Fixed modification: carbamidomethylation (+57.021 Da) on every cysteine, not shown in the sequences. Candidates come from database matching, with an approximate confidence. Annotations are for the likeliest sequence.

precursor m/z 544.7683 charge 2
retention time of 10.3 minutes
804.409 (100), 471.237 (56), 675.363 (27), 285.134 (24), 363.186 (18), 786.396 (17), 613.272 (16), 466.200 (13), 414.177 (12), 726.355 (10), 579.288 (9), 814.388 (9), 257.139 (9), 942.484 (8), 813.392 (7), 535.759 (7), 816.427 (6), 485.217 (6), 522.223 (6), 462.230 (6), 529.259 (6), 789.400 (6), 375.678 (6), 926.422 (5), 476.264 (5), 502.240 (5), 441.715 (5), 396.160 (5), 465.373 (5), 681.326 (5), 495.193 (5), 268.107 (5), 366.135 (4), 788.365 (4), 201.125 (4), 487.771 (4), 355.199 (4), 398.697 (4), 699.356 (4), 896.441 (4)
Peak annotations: 363.186 -> y3 +SEK, 675.363 -> y6 +AQL, 804.409 -> y7 +E, 471.237 -> y8^2 +H, 285.134 -> b2 +FH, 414.177 -> b3 +E, 485.217 -> b4 +A, 613.272 -> b5 +Q, 726.355 -> b6 +L, 813.392 -> b7 +S, 786.396 -> y7-H2O, 462.230 -> y8-H2O^2, 257.139 -> a2, 466.200 -> HEAQ internal
Best candidate: FHEAQLSEK
Probability correct: 99%
Modified residues: none
Formula: C48H73N13O16
Monoisotopic mass: 1087.5298 Da
Share of listed intensity explained: 69%
Taxon: Homo sapiens
Measured neutral mass: 1087.522 Da

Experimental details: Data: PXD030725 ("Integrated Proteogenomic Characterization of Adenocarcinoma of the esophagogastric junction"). This sample is of Homo sapiens origin. Sample conditions: material: esophagogastric junction tissue. Protease: trypsin. For these measurements the instrument was autoflex.